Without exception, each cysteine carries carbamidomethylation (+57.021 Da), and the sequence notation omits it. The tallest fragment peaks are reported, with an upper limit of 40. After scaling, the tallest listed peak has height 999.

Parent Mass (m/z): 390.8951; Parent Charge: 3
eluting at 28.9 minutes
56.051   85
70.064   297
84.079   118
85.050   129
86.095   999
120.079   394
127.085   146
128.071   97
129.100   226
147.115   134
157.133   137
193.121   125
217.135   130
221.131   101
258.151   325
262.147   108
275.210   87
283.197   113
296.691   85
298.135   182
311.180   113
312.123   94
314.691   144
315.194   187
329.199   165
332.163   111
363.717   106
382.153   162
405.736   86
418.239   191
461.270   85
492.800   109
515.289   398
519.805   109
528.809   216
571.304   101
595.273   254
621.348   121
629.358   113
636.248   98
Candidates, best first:
1. LGM(ox)KPIPGVSR (very strong, 98%)
Mods: oxidation on M3; Monoisotopic mass: 1169.6591 Da; Explained intensity: 36%; Bonds covered: 5 of 10; From protein: Nascent polypeptide-associated complex subunit alpha-like protein (L484_002489, W9S3Y1); Measured neutral mass: 1169.663 Da; Stretches of unproven order: L1-P5, S10-R11
Labelled peaks: 262.15 (y2 +SR), 418.24 (y4 +GV), 515.29 (y5 +P), 258.15 (y5²⁺), 314.69 (y6²⁺ +I), 405.74 (b8²⁺), 70.06 (imm. P), 86.10 (imm. L/I)

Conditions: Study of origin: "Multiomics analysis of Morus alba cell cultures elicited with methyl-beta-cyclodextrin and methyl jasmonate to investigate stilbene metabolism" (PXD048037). Biological source: Morus alba. For digestion, trypsin was used. Fragment spectra were generated by CID and measured on 6550 iFunnel Q-TOF LC/MS.